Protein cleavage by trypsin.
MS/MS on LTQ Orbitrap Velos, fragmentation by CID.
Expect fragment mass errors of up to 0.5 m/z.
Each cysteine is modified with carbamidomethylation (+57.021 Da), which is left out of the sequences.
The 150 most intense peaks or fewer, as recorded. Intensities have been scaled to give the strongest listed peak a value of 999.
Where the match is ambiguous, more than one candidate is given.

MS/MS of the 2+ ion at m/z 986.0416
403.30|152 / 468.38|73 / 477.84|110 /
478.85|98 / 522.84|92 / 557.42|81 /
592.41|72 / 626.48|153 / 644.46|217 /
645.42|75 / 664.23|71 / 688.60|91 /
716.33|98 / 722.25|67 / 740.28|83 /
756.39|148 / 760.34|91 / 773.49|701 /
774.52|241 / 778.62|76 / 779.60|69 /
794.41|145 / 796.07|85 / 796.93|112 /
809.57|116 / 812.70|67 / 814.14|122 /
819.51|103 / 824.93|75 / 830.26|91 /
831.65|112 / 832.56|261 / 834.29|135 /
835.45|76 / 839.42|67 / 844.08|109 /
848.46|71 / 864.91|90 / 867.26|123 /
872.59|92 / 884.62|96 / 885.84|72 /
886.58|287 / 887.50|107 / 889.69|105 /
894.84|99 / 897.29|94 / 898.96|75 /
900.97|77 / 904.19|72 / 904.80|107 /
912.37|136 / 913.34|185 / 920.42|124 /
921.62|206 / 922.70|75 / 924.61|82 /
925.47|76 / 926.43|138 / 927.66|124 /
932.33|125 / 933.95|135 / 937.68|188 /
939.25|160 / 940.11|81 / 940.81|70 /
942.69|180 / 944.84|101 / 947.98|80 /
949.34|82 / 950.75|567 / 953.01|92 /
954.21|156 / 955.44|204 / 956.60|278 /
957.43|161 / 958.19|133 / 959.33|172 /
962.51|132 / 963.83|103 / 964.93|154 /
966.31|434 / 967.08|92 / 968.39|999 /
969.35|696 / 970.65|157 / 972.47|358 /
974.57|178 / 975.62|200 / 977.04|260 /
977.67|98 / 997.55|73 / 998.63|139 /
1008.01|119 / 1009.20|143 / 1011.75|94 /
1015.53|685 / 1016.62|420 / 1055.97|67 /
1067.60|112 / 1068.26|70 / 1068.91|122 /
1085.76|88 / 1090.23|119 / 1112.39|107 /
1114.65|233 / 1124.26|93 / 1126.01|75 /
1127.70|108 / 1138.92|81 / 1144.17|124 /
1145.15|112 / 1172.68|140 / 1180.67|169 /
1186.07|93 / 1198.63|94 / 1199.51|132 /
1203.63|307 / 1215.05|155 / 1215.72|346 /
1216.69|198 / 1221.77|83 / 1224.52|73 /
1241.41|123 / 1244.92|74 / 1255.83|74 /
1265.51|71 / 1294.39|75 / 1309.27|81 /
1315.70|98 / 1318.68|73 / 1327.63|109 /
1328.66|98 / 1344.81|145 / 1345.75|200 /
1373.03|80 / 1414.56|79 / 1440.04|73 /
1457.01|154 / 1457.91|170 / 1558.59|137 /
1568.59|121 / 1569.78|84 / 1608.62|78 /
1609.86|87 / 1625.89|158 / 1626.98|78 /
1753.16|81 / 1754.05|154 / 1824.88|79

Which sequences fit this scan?
1) ELGLTLETVEIEQLGQAK, probability 99%

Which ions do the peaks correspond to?
m/z 403.30: y(4)
m/z 644.46: y(6)
m/z 645.42: y(6) M+1
m/z 756.39: b(7)
m/z 773.49: y(7)
m/z 774.52: y(7) M+1
m/z 839.42: b(8)-H2O
m/z 886.58: y(8)
m/z 887.50: y(8) M+1
m/z 921.62: y(17)^2+
m/z 956.60: b(9)
m/z 957.43: b(9) M+1
m/z 977.04: precursor-H2O^2+
m/z 997.55: y(9)-H2O
m/z 1015.53: y(9)
m/z 1016.62: y(9) M+1
m/z 1067.60: b(10)-H2O
m/z 1114.65: y(10)
m/z 1180.67: b(11)-H2O
m/z 1198.63: b(11)
m/z 1215.72: y(11)
m/z 1216.69: y(11) M+1
m/z 1344.81: y(12)
m/z 1457.91: y(13)
m/z 1625.89: b(15)
m/z 1626.98: b(15) M+1
m/z 1754.05: b(16)
m/z 1824.88: b(17)

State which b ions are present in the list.
b7, b9, b11, b15, b16 and b17.

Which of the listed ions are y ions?
y4, y6, y7, y8, y9, y10, y11, y12, y13 and y17.

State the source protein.
Chaperonin GroEL (groEL, P0C923), residues 303 to 320.